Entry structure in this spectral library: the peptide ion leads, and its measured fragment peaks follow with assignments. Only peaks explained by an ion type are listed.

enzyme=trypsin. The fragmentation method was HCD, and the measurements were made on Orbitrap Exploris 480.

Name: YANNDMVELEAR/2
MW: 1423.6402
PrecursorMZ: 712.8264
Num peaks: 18
136.0748 100 imm(Y)
175.1179 29 y1
186.0867 7 internal AN
207.1115 37 a2
229.0916 7 internal NN
235.1063 20 b2
246.1540 21 y2
344.1185 6 internal NND
375.1973 8 y3
488.2804 14 y4
561.1938 6 b5-NH3
617.3215 35 y5
716.3901 37 y6
847.4282 31 y7
962.4543 22 y8
1076.4966 20 y9
1190.5421 19 y10
1261.5845 8 y11
ID confidence: 99%

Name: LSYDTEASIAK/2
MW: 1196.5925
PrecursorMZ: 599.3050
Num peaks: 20
129.1017 41 y1-H2O
130.0857 9 y1-NH3
136.0751 100 imm(Y)
147.1122 17 y1
173.1278 56 a2
183.1125 10 b2-H2O
200.1386 16 y2-H2O
201.1226 34 b2
218.1494 12 y2
223.1072 17 internal SY-CO
251.1021 11 internal SY
279.0965 9 internal YD
314.2065 82 y3-NH3
418.2655 11 y4
489.3016 12 y5
618.3456 9 y6
719.3918 25 y7
834.4160 33 y8
997.4791 30 y9
1084.5114 30 y10
ID confidence: 99%

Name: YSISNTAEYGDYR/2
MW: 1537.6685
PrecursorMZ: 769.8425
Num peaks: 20
136.0747 93 imm(Y)
173.1272 26 internal SI-CO
175.1178 29 y1
201.1217 20 internal SI
223.1060 40 a2
233.0910 16 b2-H2O
251.1007 44 b2
338.1796 98 y2
346.1737 15 b3-H2O
510.2235 13 y4
673.2874 29 y5
802.3311 31 y6
873.3672 51 y7
974.4138 38 y8
1070.4545 16 y9-H2O
1071.4363 13 y9-NH3
1088.4563 42 y9
1158.4701 27 y10-NH3
1175.4875 100 y10
1288.5782 20 y11
ID confidence: 99%